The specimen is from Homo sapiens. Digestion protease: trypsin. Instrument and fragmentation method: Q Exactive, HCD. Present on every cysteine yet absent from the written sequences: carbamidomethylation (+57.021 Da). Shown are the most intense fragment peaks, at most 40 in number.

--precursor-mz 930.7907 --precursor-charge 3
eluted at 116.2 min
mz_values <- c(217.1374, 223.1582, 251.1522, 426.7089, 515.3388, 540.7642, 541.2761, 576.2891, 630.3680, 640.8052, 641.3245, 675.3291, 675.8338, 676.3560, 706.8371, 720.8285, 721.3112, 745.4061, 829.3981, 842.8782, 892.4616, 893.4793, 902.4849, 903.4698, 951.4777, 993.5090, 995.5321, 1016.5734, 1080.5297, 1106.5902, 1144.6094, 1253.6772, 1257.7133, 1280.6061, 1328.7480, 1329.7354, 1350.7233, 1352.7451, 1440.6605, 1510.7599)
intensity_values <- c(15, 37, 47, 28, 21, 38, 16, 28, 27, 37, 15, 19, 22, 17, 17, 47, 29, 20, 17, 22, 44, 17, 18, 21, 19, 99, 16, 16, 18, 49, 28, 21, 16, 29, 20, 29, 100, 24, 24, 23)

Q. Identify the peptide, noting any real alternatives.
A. HLAEYTHVEAECPFLTFDDLLNR
Estimated confidence: confident, 99%
Not ruled out: n/a

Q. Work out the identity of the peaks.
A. [(1350.7233, "y11"), (993.5090, "y8"), (1106.5902, "y9"), (720.8285, "b12²⁺"), (251.1522, "b2"), (892.4616, "y7"), (540.7642, "b9²⁺"), (640.8052, "b11²⁺"), (223.1582, "a2"), (1280.6061, "b11"), (576.2891, "b10²⁺"), (426.7089, "b7²⁺"), (630.3680, "y5"), (1440.6605, "b12"), (1510.7599, "y12"), (842.8782, "b14²⁺"), (515.3388, "y4"), (1253.6772, "y10"), (745.4061, "y6"), (951.4777, "b8"), (1080.5297, "b9")]

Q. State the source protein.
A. Asparagine--tRNA ligase, cytoplasmic (NARS1, O43776), residues 331 to 353.

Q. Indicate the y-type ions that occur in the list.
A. y4, y5, y6, y7, y8, y9, y10, y11 and y12.

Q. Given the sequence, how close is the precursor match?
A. The expected m/z is 930.7779, making the error +13.7 ppm.